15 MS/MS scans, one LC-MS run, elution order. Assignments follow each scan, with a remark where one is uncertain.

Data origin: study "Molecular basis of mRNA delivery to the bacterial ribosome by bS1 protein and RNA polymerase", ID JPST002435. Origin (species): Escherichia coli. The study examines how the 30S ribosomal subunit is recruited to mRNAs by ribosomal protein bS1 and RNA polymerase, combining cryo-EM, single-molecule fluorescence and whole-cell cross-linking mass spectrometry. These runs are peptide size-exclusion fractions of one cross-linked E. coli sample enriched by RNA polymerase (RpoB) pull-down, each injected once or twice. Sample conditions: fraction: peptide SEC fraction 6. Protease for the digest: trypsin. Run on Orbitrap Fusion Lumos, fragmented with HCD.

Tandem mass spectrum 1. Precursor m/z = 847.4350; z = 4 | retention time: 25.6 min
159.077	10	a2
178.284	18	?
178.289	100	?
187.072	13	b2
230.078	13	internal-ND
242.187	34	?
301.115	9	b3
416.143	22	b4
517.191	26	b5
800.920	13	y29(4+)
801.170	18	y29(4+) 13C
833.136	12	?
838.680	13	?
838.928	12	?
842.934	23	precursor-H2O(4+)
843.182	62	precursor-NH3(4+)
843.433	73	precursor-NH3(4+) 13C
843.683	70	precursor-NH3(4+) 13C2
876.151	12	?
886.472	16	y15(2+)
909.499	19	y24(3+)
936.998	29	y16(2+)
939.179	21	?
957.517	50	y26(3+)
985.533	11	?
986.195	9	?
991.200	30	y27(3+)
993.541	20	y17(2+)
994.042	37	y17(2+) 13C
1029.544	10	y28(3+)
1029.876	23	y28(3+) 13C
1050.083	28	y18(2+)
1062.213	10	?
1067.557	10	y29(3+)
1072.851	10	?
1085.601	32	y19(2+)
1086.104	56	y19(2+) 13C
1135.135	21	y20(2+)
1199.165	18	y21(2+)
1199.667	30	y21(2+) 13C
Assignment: DANDTGSTEVQVALLTAQINHLQGHFAE[+14.0157]HKK (prob. 0.30); DANDTGSTEVQVALLTAQINHLQGHFAEHK[+14.0157]K (prob. 0.05); other (prob. 0.65)
The site of the modification is ambiguous.

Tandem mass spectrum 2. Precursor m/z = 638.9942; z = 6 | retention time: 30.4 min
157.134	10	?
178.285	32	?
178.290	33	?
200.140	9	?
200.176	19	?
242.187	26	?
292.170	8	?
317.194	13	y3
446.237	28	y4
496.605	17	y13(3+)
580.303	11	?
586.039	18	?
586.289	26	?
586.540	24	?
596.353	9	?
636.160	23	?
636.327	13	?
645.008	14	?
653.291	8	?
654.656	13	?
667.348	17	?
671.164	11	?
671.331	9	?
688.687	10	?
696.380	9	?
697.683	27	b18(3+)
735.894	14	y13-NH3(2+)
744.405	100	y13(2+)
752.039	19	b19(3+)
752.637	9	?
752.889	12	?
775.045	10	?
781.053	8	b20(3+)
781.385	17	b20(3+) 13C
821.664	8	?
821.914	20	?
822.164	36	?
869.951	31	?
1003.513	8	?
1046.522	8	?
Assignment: IHSEEDERPIGRLLVDAC[+57.0215]YSPVERIAYNVEAAR isolated at M+1 (prob. 0.50); other (prob. 0.50)

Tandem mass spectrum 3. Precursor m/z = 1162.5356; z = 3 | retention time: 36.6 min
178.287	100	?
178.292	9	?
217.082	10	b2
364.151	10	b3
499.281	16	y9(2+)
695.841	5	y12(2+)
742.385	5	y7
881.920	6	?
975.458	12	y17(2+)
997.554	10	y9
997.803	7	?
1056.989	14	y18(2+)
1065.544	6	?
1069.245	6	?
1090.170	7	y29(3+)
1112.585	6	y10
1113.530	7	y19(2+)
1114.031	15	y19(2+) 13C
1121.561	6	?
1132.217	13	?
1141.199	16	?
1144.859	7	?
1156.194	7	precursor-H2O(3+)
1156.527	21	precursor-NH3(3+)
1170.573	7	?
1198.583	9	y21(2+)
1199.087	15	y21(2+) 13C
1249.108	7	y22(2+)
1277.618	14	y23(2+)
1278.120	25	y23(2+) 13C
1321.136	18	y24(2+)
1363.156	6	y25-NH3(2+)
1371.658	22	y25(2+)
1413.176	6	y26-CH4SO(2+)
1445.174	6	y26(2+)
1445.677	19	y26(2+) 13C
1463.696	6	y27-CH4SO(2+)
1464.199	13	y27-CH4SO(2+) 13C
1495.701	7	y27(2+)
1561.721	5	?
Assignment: SEFMTM[+15.9949]TSGTGLLYSTFSHYDDVRPGEVGQR isolated at M+1 (prob. 0.98)

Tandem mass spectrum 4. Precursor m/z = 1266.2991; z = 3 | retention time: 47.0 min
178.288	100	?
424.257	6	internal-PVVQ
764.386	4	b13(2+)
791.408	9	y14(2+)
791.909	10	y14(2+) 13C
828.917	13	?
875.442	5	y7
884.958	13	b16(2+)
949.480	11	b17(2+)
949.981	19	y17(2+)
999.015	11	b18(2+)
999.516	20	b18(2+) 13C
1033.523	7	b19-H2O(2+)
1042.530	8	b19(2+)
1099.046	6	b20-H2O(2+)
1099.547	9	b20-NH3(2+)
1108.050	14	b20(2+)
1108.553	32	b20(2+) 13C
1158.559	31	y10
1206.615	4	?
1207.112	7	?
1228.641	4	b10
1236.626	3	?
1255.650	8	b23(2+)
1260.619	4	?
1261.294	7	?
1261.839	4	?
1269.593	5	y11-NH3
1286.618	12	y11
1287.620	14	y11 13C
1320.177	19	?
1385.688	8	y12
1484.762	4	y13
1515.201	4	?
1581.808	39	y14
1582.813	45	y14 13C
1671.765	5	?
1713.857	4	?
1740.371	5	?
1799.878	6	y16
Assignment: KVENIVREEMNNAGAIEVSMPVVQPADLWQESGR isolated at M+1 (prob. 0.90)

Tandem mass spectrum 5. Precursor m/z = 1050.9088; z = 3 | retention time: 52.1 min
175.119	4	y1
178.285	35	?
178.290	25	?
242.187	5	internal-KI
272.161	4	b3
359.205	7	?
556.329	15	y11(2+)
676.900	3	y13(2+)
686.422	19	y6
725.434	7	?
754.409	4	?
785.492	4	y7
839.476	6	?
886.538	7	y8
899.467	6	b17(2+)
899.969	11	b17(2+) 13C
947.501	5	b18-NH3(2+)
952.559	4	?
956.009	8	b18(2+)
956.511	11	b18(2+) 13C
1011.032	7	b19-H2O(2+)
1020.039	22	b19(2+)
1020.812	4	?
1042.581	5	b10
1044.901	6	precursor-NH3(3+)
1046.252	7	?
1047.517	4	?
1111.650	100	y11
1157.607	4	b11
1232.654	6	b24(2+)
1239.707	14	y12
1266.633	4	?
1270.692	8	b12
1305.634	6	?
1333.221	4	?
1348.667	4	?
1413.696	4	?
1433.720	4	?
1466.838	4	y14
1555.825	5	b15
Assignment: TLGLTGEEKIDIGDLQNLQPGATVPVTLTR isolated at M+1 (prob. 0.90)

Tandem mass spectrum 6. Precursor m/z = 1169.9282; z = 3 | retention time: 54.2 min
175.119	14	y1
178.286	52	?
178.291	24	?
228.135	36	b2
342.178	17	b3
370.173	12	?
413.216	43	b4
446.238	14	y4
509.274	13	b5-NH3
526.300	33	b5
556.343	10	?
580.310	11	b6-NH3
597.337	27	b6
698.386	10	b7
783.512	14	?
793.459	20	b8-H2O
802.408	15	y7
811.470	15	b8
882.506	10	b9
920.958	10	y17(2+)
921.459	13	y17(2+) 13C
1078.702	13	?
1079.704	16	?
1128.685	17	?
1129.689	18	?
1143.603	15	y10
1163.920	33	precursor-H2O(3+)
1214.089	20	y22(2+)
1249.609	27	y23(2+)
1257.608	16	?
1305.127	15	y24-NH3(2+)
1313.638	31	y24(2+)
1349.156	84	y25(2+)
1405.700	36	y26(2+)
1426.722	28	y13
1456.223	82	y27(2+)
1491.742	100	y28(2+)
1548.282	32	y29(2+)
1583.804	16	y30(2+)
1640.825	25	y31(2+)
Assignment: AK[+27.9949]NALATIAQAQEESLGDNKPADDLLNLEGVDR (prob. 0.85); other (prob. 0.15)

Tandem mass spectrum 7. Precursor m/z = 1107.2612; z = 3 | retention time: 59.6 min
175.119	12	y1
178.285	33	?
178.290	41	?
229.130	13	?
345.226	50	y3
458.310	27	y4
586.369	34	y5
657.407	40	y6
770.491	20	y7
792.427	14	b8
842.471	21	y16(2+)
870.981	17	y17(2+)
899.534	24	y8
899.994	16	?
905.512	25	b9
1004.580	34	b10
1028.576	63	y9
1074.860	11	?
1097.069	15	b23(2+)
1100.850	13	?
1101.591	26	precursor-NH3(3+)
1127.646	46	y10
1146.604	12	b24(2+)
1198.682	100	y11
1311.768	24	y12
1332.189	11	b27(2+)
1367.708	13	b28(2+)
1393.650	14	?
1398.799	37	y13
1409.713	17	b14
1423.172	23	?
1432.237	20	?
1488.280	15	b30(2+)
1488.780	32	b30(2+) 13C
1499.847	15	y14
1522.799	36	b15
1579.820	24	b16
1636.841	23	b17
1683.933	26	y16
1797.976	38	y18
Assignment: AELD[-18.0106]GKPVIVC[+57.0215]STGIGGPSTSIAVEELAQLGIR (prob. 0.55); AE[-18.0106]LDGKPVIVC[+57.0215]STGIGGPSTSIAVEELAQLGIR (prob. 0.30); other (prob. 0.15)
The site of the modification is ambiguous.

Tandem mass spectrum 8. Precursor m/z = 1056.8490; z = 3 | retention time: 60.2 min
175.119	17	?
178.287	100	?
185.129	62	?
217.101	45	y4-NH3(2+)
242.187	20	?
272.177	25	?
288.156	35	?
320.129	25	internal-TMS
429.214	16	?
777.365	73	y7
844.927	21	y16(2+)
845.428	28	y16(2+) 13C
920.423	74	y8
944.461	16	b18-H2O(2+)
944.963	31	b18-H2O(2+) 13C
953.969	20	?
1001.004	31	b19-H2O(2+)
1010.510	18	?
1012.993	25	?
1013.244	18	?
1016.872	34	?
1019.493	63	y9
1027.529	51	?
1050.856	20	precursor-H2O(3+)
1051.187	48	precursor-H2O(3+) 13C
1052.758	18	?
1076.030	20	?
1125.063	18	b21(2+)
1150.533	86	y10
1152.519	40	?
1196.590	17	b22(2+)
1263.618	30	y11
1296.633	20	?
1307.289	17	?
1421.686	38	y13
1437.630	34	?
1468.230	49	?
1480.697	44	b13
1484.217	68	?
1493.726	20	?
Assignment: LIDYGFHAPTMSFPVAGTLMVE[+14.0157]PTESESK (prob. 0.40); other (prob. 0.60)

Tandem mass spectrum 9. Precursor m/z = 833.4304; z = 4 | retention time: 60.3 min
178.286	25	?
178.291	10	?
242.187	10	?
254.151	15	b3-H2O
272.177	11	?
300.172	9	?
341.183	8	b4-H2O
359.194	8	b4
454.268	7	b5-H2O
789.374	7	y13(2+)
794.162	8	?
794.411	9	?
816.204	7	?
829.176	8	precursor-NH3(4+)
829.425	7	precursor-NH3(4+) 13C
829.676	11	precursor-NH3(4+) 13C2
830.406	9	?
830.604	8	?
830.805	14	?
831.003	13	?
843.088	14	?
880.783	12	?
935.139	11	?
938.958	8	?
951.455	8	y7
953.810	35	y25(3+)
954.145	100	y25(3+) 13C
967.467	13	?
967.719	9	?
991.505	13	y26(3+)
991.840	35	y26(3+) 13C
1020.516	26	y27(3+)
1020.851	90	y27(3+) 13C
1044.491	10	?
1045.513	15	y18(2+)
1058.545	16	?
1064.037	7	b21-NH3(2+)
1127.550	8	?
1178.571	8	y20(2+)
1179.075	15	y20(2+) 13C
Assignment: ASISLGYIGIHETINALFGGEHVYDNE[+14.0157]QLR (prob. 0.25); ASISLGYIGIHETINALFGGEHVYD[+14.0157]NEQLR (prob. 0.10); other (prob. 0.65)
The site of the modification is ambiguous.

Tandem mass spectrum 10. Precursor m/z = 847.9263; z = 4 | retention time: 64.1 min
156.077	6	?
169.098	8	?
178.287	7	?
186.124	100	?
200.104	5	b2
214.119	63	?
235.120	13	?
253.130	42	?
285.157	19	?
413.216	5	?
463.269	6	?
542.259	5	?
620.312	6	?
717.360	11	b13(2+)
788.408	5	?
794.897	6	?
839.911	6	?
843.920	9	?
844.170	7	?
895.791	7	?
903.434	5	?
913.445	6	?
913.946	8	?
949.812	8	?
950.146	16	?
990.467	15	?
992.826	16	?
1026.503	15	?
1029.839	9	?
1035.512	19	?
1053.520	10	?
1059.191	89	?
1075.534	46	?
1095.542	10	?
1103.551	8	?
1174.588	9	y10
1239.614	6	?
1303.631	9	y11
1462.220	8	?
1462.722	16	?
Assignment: QAVEKASWLHPDAPVEVEVEN[+0.9840]LEELDEALK (prob. 0.45); other (prob. 0.55)

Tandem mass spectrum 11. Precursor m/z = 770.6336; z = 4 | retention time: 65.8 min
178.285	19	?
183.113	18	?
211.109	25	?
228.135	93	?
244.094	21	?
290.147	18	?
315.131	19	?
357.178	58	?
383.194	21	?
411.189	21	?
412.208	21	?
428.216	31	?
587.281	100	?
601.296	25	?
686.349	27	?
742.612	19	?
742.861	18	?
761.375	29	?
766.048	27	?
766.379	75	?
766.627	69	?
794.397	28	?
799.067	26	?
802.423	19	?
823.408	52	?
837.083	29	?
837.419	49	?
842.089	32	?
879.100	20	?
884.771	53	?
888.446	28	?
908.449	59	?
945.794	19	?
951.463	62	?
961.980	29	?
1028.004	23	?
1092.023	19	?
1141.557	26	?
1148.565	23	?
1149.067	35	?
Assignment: no confident match

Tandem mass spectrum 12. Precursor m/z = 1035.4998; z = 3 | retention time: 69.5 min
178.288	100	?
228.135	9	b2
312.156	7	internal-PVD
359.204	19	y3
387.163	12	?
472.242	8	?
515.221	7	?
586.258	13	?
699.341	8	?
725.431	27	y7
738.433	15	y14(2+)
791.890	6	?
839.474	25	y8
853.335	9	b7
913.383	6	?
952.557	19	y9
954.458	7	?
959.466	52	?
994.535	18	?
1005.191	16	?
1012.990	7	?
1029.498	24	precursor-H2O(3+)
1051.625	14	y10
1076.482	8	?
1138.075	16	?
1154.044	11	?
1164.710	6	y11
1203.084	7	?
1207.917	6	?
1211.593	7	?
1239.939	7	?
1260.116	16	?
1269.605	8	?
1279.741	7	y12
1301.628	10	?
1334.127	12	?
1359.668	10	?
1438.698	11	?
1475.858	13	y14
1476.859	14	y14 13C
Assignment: INPIEDM[+15.9949]PYDENGTPVDIVLNPLGVPSR, carrying an aluminium ion in place of three protons (+23.958 Da) at an undetermined site (prob. 0.40); other (prob. 0.60)

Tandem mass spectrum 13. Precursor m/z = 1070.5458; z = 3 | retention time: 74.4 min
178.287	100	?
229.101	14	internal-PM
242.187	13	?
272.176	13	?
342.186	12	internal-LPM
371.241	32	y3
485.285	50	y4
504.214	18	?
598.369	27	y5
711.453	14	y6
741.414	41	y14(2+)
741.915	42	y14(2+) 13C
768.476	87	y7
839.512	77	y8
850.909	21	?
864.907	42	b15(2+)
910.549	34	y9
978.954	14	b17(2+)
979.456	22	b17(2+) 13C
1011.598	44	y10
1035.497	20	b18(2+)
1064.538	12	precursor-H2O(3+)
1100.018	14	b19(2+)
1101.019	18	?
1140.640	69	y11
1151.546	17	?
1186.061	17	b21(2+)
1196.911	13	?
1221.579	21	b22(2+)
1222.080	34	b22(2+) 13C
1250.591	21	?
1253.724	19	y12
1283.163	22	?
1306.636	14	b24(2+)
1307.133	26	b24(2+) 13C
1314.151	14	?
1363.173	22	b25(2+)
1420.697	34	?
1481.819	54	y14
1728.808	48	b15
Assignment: YPHLPYQFQASEN[-17.0265]GLPMIETAAGLLNPVR (prob. 0.20); YPHLPYQ[-17.0265]FQASENGLPMIETAAGLLNPVR (prob. 0.05); YPHLPYQFQ[-17.0265]ASENGLPMIETAAGLLNPVR (prob. 0.05); other (prob. 0.70)
The site of the modification is ambiguous.

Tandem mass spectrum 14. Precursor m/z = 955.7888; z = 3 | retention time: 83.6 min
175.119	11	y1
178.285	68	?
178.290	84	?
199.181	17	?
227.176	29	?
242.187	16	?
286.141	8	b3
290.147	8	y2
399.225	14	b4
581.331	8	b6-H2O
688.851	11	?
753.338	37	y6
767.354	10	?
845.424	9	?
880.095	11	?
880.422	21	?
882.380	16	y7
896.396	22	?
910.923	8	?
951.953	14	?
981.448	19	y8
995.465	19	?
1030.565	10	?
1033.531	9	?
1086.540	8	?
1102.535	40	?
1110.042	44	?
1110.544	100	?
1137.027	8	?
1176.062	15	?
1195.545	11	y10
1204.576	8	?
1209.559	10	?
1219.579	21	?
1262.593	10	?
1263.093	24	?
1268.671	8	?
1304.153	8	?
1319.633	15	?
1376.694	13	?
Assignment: EGVITVE[+14.0157]DGTGLQDELDVVEGMQFDR (prob. 0.10); EGVITVEDGTGLQDE[+14.0157]LDVVEGMQFDR (prob. 0.10); EGVITVEDGTGLQDELDVVE[+14.0157]GMQFDR (prob. 0.10); other (prob. 0.70)
The site of the modification is ambiguous.

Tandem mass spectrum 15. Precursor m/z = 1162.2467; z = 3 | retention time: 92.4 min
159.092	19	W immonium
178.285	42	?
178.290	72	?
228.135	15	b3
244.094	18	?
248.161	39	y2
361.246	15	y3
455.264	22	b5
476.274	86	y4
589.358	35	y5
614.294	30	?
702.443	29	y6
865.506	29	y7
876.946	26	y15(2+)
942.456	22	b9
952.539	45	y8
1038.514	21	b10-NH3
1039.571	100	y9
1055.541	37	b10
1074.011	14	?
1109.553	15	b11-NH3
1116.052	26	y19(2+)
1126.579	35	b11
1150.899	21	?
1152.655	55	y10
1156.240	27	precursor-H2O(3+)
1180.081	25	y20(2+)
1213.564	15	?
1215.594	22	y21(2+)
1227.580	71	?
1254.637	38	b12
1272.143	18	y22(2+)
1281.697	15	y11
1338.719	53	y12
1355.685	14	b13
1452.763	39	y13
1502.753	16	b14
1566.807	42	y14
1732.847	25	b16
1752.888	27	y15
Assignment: GGLNLTNE[+14.0157]ELAQTFTEWNNGELSSYLIDITK (prob. 0.45); GGLNLTNEE[+14.0157]LAQTFTEWNNGELSSYLIDITK (prob. 0.45)
The site of the modification is ambiguous.